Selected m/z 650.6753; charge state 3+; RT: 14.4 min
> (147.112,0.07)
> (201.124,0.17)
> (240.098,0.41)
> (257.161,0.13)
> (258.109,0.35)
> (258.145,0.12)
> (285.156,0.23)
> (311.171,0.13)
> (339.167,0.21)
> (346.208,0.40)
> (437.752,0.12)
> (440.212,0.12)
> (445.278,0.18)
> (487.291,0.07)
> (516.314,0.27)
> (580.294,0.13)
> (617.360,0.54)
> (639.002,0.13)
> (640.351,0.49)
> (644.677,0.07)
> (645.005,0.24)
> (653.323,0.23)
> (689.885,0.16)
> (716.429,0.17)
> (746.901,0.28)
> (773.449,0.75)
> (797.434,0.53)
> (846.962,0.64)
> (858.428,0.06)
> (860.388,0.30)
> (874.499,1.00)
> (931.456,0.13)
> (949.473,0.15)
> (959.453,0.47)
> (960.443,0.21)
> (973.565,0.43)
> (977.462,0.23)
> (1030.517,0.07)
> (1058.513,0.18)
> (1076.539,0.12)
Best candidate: not identified

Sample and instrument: Source organism: Homo sapiens. Alpha-synuclein proteoforms were cross-linked with BS3 or BS2G (or covalently labeled), digested with trypsin and analysed by LC-MS/MS on a Q Exactive; a Synapt MS was also used. Sample details: proteoform: oxidized; treatment: cross-linker BS3; method: BS3 cross-linking, trypsin digest. Protease used: trypsin. Peptides were fragmented with HCD.